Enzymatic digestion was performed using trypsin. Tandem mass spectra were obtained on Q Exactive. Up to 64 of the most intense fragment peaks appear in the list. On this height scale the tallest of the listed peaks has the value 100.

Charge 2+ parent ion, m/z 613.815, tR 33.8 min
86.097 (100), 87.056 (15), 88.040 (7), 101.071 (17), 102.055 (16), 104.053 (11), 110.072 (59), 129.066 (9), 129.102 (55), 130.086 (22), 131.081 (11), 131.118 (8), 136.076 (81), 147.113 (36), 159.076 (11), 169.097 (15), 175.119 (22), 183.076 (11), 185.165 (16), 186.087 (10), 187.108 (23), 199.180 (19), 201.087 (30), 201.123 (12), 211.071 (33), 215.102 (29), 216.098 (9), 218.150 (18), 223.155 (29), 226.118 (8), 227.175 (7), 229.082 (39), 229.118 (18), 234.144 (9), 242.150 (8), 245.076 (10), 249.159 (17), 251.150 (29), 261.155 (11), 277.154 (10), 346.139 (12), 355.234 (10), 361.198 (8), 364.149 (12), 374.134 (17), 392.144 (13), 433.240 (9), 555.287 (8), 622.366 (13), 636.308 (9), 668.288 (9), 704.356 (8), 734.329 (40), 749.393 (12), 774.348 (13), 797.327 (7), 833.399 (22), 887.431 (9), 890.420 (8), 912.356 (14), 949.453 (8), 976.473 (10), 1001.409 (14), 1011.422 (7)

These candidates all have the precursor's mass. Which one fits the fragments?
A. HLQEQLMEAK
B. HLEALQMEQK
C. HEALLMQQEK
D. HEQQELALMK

Which one? A, HLQEQLMEAK. Ion types: b and y; matched: 6 for A, 3 for B, 1 for C and 1 for D.

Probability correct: 99%
Peaks accounted for:
  86.097 immonium L/I
  101.071 immonium Q
  102.055 immonium E
  104.053 immonium M
  110.072 immonium H
  129.102 y1-H2O
  130.086 y1-NH3
  147.113 y1
  201.123 y2-NH3
  218.150 y2
  223.155 a2
  251.150 b2
  361.198 b3-H2O
  636.308 b5
  749.393 b6
  976.473 y8